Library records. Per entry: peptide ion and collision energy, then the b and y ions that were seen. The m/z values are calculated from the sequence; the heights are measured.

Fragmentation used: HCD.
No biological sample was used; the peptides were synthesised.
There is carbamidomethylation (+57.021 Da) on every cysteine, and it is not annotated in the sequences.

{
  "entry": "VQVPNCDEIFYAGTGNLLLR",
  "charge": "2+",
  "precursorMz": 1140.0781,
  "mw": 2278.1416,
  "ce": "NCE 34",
  "ms2": [[175.12, 17, "y1"], [228.13, 100, "b2"], [288.20, 7, "y2"], [327.20, 11, "b3"], [401.29, 7, "y3"], [424.26, 1, "b4"], [514.37, 5, "y4"], [538.30, 1, "b5"], [628.41, 3, "y5"], [685.44, 12, "y6"], [786.48, 8, "y7"], [843.50, 47, "y8"], [914.54, 56, "y9"], [976.98, 7, "y17++"], [1026.51, 3, "y18++"], [1055.48, 1, "b9"], [1077.61, 63, "y10"], [1224.67, 84, "y11"], [1337.76, 29, "y12"], [1466.80, 19, "y13"], [1581.83, 12, "y14"], [1741.86, 9, "y15"], [1855.90, 6, "y16"], [1952.95, 28, "y17"]]
}

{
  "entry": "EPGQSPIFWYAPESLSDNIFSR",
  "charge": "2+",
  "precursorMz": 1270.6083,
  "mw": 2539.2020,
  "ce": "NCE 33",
  "ms2": [[175.12, 11, "y1"], [227.10, 3, "b2"], [262.15, 5, "y2"], [409.22, 8, "y3"], [412.18, 3, "b4"], [499.21, 5, "b5"], [522.30, 4, "y4"], [596.27, 1, "b6"], [632.81, 1, "y11++"], [636.35, 43, "y5"], [709.35, 3, "b7"], [751.37, 4, "y6"], [838.41, 16, "y7"], [856.42, 4, "b8"], [951.49, 5, "y8"], [1021.50, 1, "y17++"], [1038.52, 15, "y9"], [1042.50, 4, "b9"], [1167.56, 4, "y10"], [1205.56, 2, "b10"], [1264.62, 100, "y11"], [1276.60, 3, "b11"], [1335.65, 58, "y12"], [1498.72, 49, "y13"], [1684.80, 28, "y14"], [1831.86, 20, "y15"], [1944.95, 1, "y16"]]
}

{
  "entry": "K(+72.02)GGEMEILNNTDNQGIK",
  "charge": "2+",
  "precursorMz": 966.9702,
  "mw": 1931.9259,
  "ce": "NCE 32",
  "ms2": [[147.11, 21, "y1"], [258.14, 37, "b2"], [260.20, 4, "y2"], [315.17, 55, "b3"], [317.22, 24, "y3"], [444.21, 56, "b4"], [445.28, 11, "y4"], [559.32, 29, "y5"], [575.25, 13, "b5"], [615.33, 1, "y11++"], [674.35, 21, "y6"], [704.29, 32, "b6"], [775.39, 28, "y7"], [817.38, 18, "b7"], [889.44, 38, "y8"], [930.46, 3, "b8"], [1003.48, 68, "y9"], [1044.50, 2, "b9"], [1116.56, 100, "y10"], [1158.55, 3, "b10"], [1229.65, 38, "y11"], [1358.69, 27, "y12"], [1488.66, 3, "b13"], [1489.73, 7, "y13"], [1618.77, 1, "y14"], [1675.80, 7, "y15"]]
}

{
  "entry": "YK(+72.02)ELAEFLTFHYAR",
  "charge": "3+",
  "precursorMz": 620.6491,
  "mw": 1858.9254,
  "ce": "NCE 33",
  "ms2": [[175.12, 26, "y1"], [246.16, 15, "y2"], [273.64, 18, "y4++"], [347.18, 4, "y5++"], [364.19, 44, "b2"], [397.70, 10, "y6++"], [409.22, 35, "y3"], [454.24, 7, "y7++"], [493.23, 24, "b3"], [527.78, 19, "y8++"], [546.28, 56, "y4"], [592.30, 7, "y9++"], [606.31, 7, "b4"], [627.82, 13, "y10++"], [677.35, 6, "b5"], [684.36, 10, "y11++"], [693.35, 58, "y5"], [748.88, 8, "y12++"], [794.39, 100, "y6"], [806.39, 11, "b6"], [848.94, 5, "y13++"], [907.48, 60, "y7"], [953.46, 7, "b7"], [1054.55, 49, "y8"], [1183.59, 30, "y9"], [1254.63, 28, "y10"], [1367.71, 6, "y11"]]
}

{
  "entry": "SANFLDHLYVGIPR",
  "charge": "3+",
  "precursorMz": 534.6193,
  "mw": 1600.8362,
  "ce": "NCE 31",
  "ms2": [[136.59, 1, "y2++"], [159.08, 57, "b2"], [175.12, 23, "y1"], [271.18, 4, "y5++"], [272.17, 34, "y2"], [273.12, 19, "b3"], [385.26, 4, "y3"], [393.18, 3, "b7++"], [420.19, 1, "b4"], [442.28, 56, "y4"], [477.78, 20, "y8++"], [535.29, 100, "y9++"], [541.35, 35, "y5"], [591.84, 17, "y10++"], [609.30, 4, "b11++"], [648.30, 1, "b6"], [665.37, 13, "y11++"], [704.41, 58, "y6"], [714.37, 10, "b13++"], [722.39, 37, "y12++"], [757.91, 6, "y13++"], [785.36, 2, "b7"], [817.49, 36, "y7"], [898.44, 3, "b8"], [954.55, 15, "y8"], [1061.51, 2, "b9"], [1069.58, 14, "y9"], [1182.66, 4, "y10"]]
}

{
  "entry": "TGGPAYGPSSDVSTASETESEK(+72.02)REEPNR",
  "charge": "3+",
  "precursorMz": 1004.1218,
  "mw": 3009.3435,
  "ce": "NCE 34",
  "ms2": [[175.12, 16, "y1"], [216.10, 7, "b3"], [384.19, 11, "b5"], [386.21, 22, "y3"], [515.26, 9, "y4"], [547.25, 15, "b6"], [961.44, 13, "y16++"], [1010.97, 32, "y17++"], [1204.05, 54, "y21++"], [1232.56, 100, "y22++"], [1314.09, 40, "y23++"]]
}

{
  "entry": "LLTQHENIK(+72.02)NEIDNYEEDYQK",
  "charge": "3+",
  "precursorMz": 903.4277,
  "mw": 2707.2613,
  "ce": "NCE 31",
  "ms2": [[138.09, 1, "y2++"], [147.11, 33, "y1"], [227.18, 36, "b2"], [275.17, 23, "y2"], [277.13, 1, "y4++"], [328.22, 9, "b3"], [361.70, 1, "b6++"], [406.18, 3, "y6++"], [418.72, 7, "b7++"], [438.23, 39, "y3"], [475.26, 6, "b8++"], [487.71, 3, "y7++"], [553.26, 37, "y4"], [575.32, 25, "b9++"], [593.34, 8, "b5"], [632.34, 10, "b10++"], [682.30, 43, "y5"], [696.86, 59, "b11++"], [722.38, 16, "b6"], [753.40, 1, "b12++"], [811.35, 61, "y6"], [836.43, 65, "b7"], [949.51, 94, "b8"], [974.41, 32, "y7"], [993.95, 1, "y15++"], [1058.47, 2, "y16++"], [1088.45, 37, "y8"], [1149.63, 46, "b9"], [1203.48, 100, "y9"], [1217.56, 1, "b19++"], [1263.67, 9, "b10"], [1316.56, 22, "y10"], [1392.71, 20, "b11"], [1445.61, 4, "y11"], [1505.80, 3, "b12"], [1559.65, 13, "y12"], [1759.77, 1, "y13"]]
}